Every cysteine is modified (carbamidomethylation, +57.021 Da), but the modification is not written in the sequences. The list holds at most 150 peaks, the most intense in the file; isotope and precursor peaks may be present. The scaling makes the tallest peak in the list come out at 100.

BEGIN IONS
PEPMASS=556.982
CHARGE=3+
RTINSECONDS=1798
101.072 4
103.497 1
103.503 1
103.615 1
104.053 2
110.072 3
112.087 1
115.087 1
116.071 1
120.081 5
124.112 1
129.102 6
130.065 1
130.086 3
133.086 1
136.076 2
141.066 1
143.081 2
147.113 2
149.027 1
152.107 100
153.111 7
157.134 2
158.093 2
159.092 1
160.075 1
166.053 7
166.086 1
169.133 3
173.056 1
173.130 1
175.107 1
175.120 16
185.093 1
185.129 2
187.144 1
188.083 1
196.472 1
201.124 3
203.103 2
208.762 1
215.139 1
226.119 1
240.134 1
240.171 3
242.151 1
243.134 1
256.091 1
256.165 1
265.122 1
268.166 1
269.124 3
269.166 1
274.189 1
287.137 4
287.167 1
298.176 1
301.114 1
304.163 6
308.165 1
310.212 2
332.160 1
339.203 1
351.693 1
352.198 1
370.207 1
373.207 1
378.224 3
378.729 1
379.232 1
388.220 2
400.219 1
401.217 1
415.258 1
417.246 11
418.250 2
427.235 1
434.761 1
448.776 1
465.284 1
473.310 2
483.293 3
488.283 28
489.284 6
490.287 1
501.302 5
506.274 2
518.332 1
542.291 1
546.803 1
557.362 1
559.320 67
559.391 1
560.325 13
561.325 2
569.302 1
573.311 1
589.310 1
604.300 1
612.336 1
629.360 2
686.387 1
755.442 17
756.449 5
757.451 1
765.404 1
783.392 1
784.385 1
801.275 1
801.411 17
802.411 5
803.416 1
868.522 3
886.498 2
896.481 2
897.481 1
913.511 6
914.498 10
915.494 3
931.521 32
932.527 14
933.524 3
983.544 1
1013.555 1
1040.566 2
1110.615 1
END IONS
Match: KGTTLQGDLK[Crotonyl]AAIER (confidence 0.99)
Modifications: crotonylation on K10; Monoisotopic mass: 1667.9206 Da; Bond coverage: 12 of 14; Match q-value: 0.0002; Source protein: Superoxide dismutase [Mn] (sodA, P66828); Residues: 91-105; Species: Escherichia coli; Neutral mass: 1667.924 Da; Order taken from the database: K1-T3
Fragment matches: y1 at 175.120, y2 at 304.163, y3 at 417.246, y4 at 488.283, y5 at 559.320, y6 at 755.442, y6++ at 378.224, y7 at 868.522, y7++ at 434.761, y8 at 983.544, y9 at 1040.566, b3 at 287.167, b4 at 388.220, b5 at 501.302, b6 at 629.360, b7 at 686.387, b8 at 801.411, b9 at 914.498, b10 at 1110.615, y1-NH3 at 158.093, y2-NH3 at 287.137, y3-NH3 at 400.219, y5-NH3 at 542.291, b4-H2O at 370.207, b5-H2O at 483.293, b5-H2O++ at 242.151, b6-NH3 at 612.336, b8-H2O at 783.392, b8-NH3 at 784.385, b9-H2O at 896.481, b10-H2O++ at 546.803, a5 at 473.310, a9 at 886.498, AA-CO internal at 115.087, AA internal at 143.081, AI-CO internal at 157.134, GD internal at 173.056, TT-CO internal at 175.107, TT-H2O internal at 185.093, AI internal at 185.129, TL-CO internal at 187.144, TT internal at 203.103, TL internal at 215.139, K[Crotonyl]A-CO internal at 240.171, IE internal at 243.134, AAI internal at 256.165, K[Crotonyl]A internal at 268.166, QGD internal at 301.114, LK[Crotonyl] internal at 310.212, K[Crotonyl]AA internal at 339.203, GTTL internal at 373.207, imm(Q) at 101.072, imm(R-NH3) at 112.087, y6++ isotope at 378.729, y6++ 2nd isotope at 379.232, y3 isotope at 418.250, y4 isotope at 489.284, y4 2nd isotope at 490.287, y5 isotope at 560.325, y5 2nd isotope at 561.325, y6 isotope at 756.449, y6 2nd isotope at 757.451, b8 isotope at 802.411, b8 2nd isotope at 803.416, b9-H2O isotope at 897.481, b9 isotope at 915.494

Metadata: The sample comes from Escherichia coli. Experimental condition: material: whole-cell protein; genotype: wild type; extract: crotonyl-lysine peptide enrichment. Digestion enzyme: trypsin. Instrument: Q Exactive, HCD.